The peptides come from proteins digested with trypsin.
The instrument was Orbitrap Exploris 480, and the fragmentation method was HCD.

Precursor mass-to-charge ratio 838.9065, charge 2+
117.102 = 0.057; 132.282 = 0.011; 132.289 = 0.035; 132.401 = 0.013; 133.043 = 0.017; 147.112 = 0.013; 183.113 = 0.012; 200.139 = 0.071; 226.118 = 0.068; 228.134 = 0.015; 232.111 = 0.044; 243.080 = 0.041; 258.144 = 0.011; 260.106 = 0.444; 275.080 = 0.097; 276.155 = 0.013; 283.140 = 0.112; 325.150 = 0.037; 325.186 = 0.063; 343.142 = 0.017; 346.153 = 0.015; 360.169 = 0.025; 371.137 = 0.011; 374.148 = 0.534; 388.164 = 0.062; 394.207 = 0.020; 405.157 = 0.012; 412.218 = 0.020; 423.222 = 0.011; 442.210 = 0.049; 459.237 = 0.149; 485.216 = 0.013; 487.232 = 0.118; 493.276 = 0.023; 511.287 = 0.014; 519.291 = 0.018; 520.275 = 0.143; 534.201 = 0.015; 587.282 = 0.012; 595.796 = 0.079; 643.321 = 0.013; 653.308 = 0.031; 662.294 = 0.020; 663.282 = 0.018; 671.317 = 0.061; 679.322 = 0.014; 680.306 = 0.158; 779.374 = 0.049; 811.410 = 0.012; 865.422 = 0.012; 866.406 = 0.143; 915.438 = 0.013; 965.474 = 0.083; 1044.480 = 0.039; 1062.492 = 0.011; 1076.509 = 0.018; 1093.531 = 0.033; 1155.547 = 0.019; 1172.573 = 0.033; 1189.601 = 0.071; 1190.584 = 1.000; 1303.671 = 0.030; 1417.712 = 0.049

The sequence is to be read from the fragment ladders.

A neutral mass of 1675.798 Da follows from the precursor at m/z 838.9065 with charge 2+.

Stepping through the y ions from the C-terminus, beginning from water plus a proton (19.018):
y1 147.112: +128.094 = K
y2 276.155: +129.043 = a gap consistent with E
y3 423.222: +147.067 = F
y4 520.275: +97.053 = P
y5 680.306: +160.031 = C(+57.02)
y6 779.374: +99.068 = V
y7 866.406: +87.032 = S
y8 965.474: +99.068 = V
y9 1093.531: +128.057 = Q
y10 1190.584: +97.053 = P
y11 1303.671: +113.087 = L/I
y12 1417.712: +114.041 = N
Gap between the last y ion and the whole peptide (MH+): 259.09 = tentatively C(+57.02) + V, or M + Q, order unknown

b ladder, read from the N-terminal end, beginning with a proton (1.007):
b2 260.106: +259.099 = tentatively C(+57.02) + V, or M + Q, order unknown
b3 374.148: +114.042 = N
b4 487.232: +113.084 = L/I
b(n) 811.410: +324.178 = unidentified residues

From these steps alone: <259.099>NLPQVSVC(+57.02)PF<129.043>K. Mass does not tell L from I, so L stands for either.

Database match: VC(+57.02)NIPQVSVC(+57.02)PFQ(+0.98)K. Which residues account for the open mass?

VC(+57.02) weighs 259.099, for the gap of 259.099.
Q(+0.98) weighs 129.043, for the gap of 129.043.
Total: 1675.806 Da calculated, 1675.798 Da from the precursor.

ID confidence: 99%
Peaks accounted for:
1190.584,y10
374.148,b3
260.106,b2
680.306,y5
459.237,a4
866.406,y7
520.275,y4
487.232,b4
275.080,internal C(+57.02)N
965.474,y8
595.796,y10 2+
200.139,internal NI-CO
226.118,internal PQ
325.186,internal NIP
388.164,internal C(+57.02)NI
671.317,internal PQVSVC(+57.02)
1417.712,y12
779.374,y6
232.111,a2
1093.531,y9
1172.573,y10-H2O
1303.671,y11
412.218,internal PQVS
663.282,y5-NH3
1076.509,y9-NH3
133.043,Imm-C(cam)
228.134,internal NI
346.153,a3
534.201,internal C(+57.02)PFQ(+0.98)
511.287,internal PQVSV
276.155,y2
147.112,y1
485.216,internal C(+57.02)NIP
587.282,y10-NH3 2+
811.410,b7
405.157,internal C(+57.02)PF
258.144,y2-H2O
423.222,y3